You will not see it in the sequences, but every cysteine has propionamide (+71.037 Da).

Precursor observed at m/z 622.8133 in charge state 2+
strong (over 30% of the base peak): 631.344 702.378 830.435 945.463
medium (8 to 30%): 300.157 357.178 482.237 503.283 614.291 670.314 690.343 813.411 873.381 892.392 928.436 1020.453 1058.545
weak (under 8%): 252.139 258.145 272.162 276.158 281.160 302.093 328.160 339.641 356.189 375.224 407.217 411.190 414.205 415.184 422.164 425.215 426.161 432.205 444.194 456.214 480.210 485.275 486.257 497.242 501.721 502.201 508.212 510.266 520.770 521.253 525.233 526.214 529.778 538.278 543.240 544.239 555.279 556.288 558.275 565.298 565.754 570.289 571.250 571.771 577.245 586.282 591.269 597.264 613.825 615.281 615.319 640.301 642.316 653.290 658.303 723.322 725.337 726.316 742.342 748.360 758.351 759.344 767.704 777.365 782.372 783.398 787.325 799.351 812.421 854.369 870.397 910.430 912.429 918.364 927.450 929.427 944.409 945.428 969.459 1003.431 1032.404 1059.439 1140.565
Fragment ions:
| m/z | ion |
|---|---|
| 276.158 | y2 |
| 375.224 | y3 |
| 503.283 | y4 |
| 631.344 | y5 |
| 702.378 | y6 |
| 830.435 | y7 |
| 945.463 | y8 |
| 1058.545 | y9 |
| 529.778 | y9^2 |
| 565.298 | y10^2 |
| 300.157 | b3 |
| 415.184 | b4 |
| 543.240 | b5 |
| 742.342 | b7 |
| 870.397 | b8 |
| 969.459 | b9 |
| 258.145 | y2-H2O |
| 485.275 | y4-H2O |
| 486.257 | y4-NH3 |
| 812.421 | y7-H2O |
| 813.411 | y7-NH3 |
| 927.450 | y8-H2O |
| 928.436 | y8-NH3 |
| 520.770 | y9-H2O^2 |
| 556.288 | y10-H2O^2 |
| 525.233 | b5-H2O |
| 526.214 | b5-NH3 |
| 272.162 | a3 |
| 614.291 | precursor-NH3^2 |
| 328.160 | int QAQ |
| 357.178 | int LDQ |
Suggested sequence: DALDQAQQVEK (99%)
Mass error: +6.1 ppm
Matched intensity: 64%
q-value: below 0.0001
Source protein: CAP-Gly domain-containing linker protein 2 (CLIP2, Q9UDT6)
Protein positions: 999-1009
Protein's organism: Homo sapiens
Measured neutral mass: 1243.612 Da
Order taken from the database: E10-K11

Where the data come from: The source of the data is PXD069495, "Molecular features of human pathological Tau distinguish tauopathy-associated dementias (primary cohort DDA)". The sample originates from Homo sapiens. Sample conditions: material: cerebral cortex; clinical group: chronic traumatic encephalopathy; extract: sarkosyl-insoluble fraction. The protease used was trypsin. Acquisition instrument: timsTOF Pro.